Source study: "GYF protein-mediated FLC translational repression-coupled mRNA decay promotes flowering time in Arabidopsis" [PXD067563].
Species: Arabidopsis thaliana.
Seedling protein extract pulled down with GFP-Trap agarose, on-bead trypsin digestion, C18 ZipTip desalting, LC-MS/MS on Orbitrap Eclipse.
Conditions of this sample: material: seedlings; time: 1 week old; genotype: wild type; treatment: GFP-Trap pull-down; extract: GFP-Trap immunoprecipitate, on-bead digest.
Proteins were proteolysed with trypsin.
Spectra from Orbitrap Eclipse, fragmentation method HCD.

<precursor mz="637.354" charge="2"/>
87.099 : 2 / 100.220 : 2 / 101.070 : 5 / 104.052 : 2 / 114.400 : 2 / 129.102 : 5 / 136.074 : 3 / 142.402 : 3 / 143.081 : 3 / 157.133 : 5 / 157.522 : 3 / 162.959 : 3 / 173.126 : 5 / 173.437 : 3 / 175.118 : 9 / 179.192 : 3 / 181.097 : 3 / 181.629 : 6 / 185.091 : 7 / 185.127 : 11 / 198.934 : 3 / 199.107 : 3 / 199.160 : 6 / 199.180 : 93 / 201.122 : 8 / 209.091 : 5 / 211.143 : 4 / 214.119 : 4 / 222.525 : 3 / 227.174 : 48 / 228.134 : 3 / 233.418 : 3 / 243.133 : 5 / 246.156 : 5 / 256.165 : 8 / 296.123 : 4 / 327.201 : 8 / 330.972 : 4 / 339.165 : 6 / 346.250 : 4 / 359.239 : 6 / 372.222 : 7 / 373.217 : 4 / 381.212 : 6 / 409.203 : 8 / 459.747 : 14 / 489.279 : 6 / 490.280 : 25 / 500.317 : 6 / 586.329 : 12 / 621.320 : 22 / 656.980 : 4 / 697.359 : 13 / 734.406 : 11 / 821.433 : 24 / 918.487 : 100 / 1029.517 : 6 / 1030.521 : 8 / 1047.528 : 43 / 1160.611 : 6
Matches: {"IIEPSLMMLAR": "99%"}
Modifications: none | Molecular formula: C56H100N14O15S2 | Explained intensity: 71% | Cleavages seen: 10 of 10 | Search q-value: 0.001 | Peptide ends: one end was not made by the enzyme
Fragment annotation: 175.118 y1 +R, 246.156 y2 +A, 359.239 y3 +L, 490.280 y4 +M, 621.320 y5 +M, 734.406 y6 +L, 821.433 y7 +S, 918.487 y8 +P, 459.747 y8²⁺, 1047.528 y9 +E, 1160.611 y10 +I, 227.174 b2 +II, 1029.517 y9-H2O, 199.180 a2, 157.133 internal LA-CO, 173.126 internal SL-CO, 185.091 internal PS, 185.127 internal LA, 201.122 internal SL, 243.133 internal IE, 104.052 immonium M